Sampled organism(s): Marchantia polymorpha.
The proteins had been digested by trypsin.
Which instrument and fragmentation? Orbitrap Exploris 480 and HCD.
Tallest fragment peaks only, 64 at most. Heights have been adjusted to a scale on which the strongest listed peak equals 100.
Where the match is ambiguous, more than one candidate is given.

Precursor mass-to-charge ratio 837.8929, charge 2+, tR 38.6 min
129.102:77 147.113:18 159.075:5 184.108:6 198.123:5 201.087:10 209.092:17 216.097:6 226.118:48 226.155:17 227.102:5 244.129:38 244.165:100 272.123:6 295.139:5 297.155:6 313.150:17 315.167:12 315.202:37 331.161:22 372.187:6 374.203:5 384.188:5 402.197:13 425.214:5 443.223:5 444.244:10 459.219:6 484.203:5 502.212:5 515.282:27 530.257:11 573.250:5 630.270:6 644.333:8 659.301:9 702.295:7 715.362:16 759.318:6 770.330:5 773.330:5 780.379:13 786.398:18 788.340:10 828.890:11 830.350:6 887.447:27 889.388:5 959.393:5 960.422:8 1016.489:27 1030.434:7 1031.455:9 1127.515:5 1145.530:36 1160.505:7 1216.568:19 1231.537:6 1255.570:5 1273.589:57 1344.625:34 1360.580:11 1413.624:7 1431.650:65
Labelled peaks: 147.11 is y1 | 244.17 is y2 | 315.20 is y3 | 444.24 is y4 | 515.28 is y5 | 715.36 is y7 | 786.40 is y8 | 887.45 is y9 | 1016.49 is y10 | 1145.53 is y11 | 1216.57 is y12 | 1273.59 is y13 | 1344.63 is y14 | 780.38 is y16²⁺ | 244.13 is b2 | 331.16 is b3 | 402.20 is b4 | 459.22 is b5 | 530.26 is b6 | 659.30 is b7 | 788.34 is b8 | 889.39 is b9 | 960.42 is b10 | 1031.46 is b11 | 1160.51 is b12 | 1231.54 is b13 | 1360.58 is b14 | 129.10 is y1-H2O | 226.16 is y2-H2O | 1127.52 is y11-H2O | 1255.57 is y13-H2O | 226.12 is b2-H2O | 227.10 is b2-NH3 | 313.15 is b3-H2O | 384.19 is b4-H2O | 770.33 is b8-H2O | 374.20 is a4 | 828.89 is prec-H2O²⁺ | 159.08 is int. SA | 201.09 is int. AE | 216.10 is int. SAG | 272.12 is int. AAE
Peptide: DKSAGAEETAAEAEAPK - almost certain
Modifications: none
Calculated monoisotopic mass: 1673.7744 Da
Mass error: -1.9 ppm
Intensity explained: 80%
Bond coverage: 16 of 16
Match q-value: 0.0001
Order not fixed by the main ion series: none